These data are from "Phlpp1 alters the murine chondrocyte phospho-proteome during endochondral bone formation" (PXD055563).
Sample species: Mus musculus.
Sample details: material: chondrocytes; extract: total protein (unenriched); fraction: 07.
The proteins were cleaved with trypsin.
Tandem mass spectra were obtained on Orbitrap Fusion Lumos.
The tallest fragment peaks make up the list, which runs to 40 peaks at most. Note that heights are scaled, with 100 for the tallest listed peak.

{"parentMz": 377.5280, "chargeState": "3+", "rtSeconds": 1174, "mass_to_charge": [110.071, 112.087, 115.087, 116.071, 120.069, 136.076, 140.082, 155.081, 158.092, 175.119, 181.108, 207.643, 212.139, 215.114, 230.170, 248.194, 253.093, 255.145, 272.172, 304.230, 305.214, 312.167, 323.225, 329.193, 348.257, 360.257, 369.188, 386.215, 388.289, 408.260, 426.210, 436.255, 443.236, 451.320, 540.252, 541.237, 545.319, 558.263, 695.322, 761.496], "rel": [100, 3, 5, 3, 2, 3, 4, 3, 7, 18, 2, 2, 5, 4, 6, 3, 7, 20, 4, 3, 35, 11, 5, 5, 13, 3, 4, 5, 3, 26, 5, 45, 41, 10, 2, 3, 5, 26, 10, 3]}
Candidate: [TMTpro]-MHDGGGPR - 0.99
Error: -0.1 ppm; Share of listed intensity explained: 83%; Backbone bonds with an ion: 7 of 7; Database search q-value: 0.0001; Protein match: Deoxyguanosine kinase, mitochondrial (Dguok, Q9QX60); Location: 32-39; Precursor neutral mass: 1129.562 Da; Residues whose order the peaks leave open: none
Annotated peaks: 175.119 y(1); 272.172 y(2); 329.193 y(3); 386.215 y(4); 443.236 y(5); 558.263 y(6); 695.322 y(7); 436.255 b(1); 158.092 y(1)-NH3; 255.145 y(2)-NH3; 312.167 y(3)-NH3; 369.188 y(4)-NH3; 426.210 y(5)-NH3; 540.252 y(6)-H2O; 541.237 y(6)-NH3; 408.260 a(1); 545.319 a(2); 155.081 internal GP; 253.093 internal HD; 110.071 H immonium; 112.087 R-NH3 immonium; 305.214 tag ion